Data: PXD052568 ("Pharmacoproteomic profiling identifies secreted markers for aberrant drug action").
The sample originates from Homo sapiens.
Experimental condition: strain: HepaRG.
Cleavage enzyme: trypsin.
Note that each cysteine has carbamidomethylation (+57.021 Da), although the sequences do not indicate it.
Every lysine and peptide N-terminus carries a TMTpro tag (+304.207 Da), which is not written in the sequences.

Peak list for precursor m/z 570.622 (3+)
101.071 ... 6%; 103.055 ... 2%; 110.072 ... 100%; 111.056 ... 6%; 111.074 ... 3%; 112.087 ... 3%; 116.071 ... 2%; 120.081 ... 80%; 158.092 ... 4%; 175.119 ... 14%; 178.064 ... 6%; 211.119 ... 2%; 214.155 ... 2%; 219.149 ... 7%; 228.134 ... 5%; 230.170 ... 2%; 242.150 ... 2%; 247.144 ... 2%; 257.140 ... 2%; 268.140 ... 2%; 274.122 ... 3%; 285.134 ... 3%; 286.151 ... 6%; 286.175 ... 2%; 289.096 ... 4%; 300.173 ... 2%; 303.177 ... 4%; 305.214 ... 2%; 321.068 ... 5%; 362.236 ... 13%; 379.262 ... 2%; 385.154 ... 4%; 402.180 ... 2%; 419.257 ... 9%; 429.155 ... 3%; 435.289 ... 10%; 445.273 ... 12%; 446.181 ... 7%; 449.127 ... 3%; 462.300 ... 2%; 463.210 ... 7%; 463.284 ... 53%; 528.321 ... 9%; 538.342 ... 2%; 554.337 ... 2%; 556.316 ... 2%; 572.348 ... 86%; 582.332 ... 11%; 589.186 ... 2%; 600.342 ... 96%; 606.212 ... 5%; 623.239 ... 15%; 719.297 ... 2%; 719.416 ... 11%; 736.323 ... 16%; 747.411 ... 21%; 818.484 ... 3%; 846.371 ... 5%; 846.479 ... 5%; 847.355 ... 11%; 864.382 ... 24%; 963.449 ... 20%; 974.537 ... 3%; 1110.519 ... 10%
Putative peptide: GTHFVQLCCQR, confident, 99%
Modified residues: only the fixed ones | Calculated monoisotopic mass: 1708.8462 Da | Matched intensity: 91% | Bond coverage: 10 of 10 | Organism: Homo sapiens | Measured neutral mass: 1708.844 Da
Peak assignments: imm. Q = 101.07 | imm. H = 110.07 | imm. H M+1 = 111.07 | imm. R-NH3 = 112.09 | imm. F = 120.08 | y1-NH3 = 158.09 | y1 = 175.12 | int(QL-CO) = 214.16 | int(FV-CO) = 219.15 | int(VQ) = 228.13 | int(QL) = 242.15 | int(FV) = 247.14 | int(HF-CO) = 257.14 | int(LC) = 274.12 | int(HF) = 285.13 | y2-NH3 = 286.15 | int(CQ) = 289.10 | y2 = 303.18 | tag ion = 305.21 | int(CC) = 321.07 | b1 = 362.24 | int(QLC) = 402.18 | a2 = 435.29 | b2-H2O = 445.27 | y3-NH3 = 446.18 | int(CCQ) = 449.13 | y3 = 463.21 | b2 = 463.28 | a3 = 572.35 | b3-H2O = 582.33 | b3 = 600.34 | y4-NH3 = 606.21 | y4 = 623.24 | y5-NH3 = 719.30 | a4 = 719.42 | y5 = 736.32 | b4 = 747.41 | a5 = 818.48 | b5 = 846.48 | y6-NH3 = 847.36 | y6 = 864.38 | y7 = 963.45 | b6 = 974.54 | y8 = 1110.52